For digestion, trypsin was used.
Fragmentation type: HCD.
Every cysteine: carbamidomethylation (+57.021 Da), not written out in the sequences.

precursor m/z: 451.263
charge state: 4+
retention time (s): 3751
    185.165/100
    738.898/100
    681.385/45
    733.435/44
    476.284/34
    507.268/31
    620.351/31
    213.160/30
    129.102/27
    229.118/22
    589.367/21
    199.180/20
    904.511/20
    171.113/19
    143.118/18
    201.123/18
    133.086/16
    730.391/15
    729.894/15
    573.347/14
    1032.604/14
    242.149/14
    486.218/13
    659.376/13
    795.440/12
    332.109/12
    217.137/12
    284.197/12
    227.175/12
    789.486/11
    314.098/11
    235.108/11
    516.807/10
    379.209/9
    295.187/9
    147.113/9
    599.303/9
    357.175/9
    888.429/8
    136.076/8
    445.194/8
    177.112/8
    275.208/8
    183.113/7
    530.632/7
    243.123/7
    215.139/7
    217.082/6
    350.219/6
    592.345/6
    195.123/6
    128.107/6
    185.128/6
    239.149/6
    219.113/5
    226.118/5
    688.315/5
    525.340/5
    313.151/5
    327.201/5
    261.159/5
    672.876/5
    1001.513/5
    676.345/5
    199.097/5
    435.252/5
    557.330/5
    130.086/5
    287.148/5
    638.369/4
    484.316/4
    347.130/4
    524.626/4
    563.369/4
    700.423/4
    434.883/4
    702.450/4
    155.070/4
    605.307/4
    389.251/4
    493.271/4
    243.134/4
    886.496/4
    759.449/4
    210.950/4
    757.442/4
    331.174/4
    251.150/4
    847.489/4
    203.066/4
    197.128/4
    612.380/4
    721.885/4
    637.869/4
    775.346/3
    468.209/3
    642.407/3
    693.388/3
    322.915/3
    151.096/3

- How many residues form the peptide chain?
  16 residues in total.

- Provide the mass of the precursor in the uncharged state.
  Multiplying (m/z − 1.00728) by 4 gives a neutral mass of 1801.023 Da.

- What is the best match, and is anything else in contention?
  IVIDSEIKDSLLSNKK - near certain

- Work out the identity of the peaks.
  185.165 = a2, 738.898 = y13^2, 681.385 = y12^2, 476.284 = y4, 213.160 = b2, 129.102 = y1-H2O, 229.118 = int ID, 589.367 = y5, 199.180 = int LL-CO, 904.511 = y8, 201.123 = int SL, 730.391 = y13-NH3^2, 729.894 = y13-H2O^2, 573.347 = y10^2, 1032.604 = y9, 795.440 = y14^2, 332.109 = int DSE, 227.175 = int LL, 789.486 = y7, 314.098 = int DSE-H2O, 516.807 = y9^2, 295.187 = y5^2, 147.113 = y1, 445.194 = int IDSE, 275.208 = y2, 183.113 = int SL-H2O, 530.632 = y14^3, 215.139 = int EI-CO, 217.082 = int SE, 672.876 = y12-NH3^2, 130.086 = y1-NH3, 638.369 = y11^2 13C, 702.450 = y6, 389.251 = y3, 243.134 = int EI, 886.496 = y8-H2O, 203.066 = int DS, 197.128 = y5^3, 637.869 = y11^2